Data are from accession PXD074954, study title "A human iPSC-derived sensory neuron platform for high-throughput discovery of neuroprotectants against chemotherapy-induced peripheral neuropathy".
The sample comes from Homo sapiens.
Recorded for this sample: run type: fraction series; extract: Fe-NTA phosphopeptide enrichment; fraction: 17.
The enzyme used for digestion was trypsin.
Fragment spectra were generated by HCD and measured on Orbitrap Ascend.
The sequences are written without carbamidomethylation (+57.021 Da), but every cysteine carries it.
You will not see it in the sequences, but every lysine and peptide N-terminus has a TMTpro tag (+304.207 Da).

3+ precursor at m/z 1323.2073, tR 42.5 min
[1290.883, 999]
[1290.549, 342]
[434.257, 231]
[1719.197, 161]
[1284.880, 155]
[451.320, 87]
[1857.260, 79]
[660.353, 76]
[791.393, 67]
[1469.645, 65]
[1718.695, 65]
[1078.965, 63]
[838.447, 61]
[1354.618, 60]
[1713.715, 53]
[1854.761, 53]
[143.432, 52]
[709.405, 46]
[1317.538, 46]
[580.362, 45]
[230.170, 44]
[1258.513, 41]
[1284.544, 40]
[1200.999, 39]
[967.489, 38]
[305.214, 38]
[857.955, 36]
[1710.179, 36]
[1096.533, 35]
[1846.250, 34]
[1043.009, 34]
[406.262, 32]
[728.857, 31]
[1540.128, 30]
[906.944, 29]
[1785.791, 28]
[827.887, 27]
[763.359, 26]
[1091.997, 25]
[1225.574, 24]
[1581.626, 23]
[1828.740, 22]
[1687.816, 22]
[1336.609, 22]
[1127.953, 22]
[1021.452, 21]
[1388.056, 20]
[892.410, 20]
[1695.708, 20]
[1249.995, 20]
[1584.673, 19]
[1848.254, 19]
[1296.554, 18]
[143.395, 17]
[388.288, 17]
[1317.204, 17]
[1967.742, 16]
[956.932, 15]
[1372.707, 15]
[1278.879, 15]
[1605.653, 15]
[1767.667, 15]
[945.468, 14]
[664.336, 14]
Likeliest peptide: EPEMPGPREES[Phospho]EEEEDEDDEEEEEEEK [99%]
Modified residues: phosphorylation on S11; Calculated monoisotopic mass: 3966.6018 Da; Protein: Protein DEK (DEK, P35659); Protein positions: 22-48
Annotation: precursor-98^3+ iso1 1290.88, precursor-98^3+ 1290.55, b1 434.26, y26-98^2+ iso1 1719.20, y1 451.32, b3 660.35, b4 791.39, y9 1469.65, y26-98^2+ 1718.70, b16-98^2+ 1078.97, y4 838.45, y8 1354.62, y11 1713.72, y3 709.41, precursor-17^3+ 1317.54, y2 580.36, b19-98^2+ 1258.51, b18-98^2+ 1201.00, y5 967.49, whole tag 305.21, y6 1096.53, a1 406.26, b10^2+ 728.86, y23-98^2+ 1540.13, b12-98^2+ 827.89, y7 1225.57, y12 1828.74, y8-18 1336.61, b16^2+ 1127.95, b15-98^2+ 1021.45, b13-98^2+ 892.41, y11-18 1695.71, b18^2+ 1250.00, y10 1584.67, precursor-18^3+ 1317.20, b14-98^2+ 956.93, y24-98^2+ 1605.65, b6 945.47, b9^2+ 664.34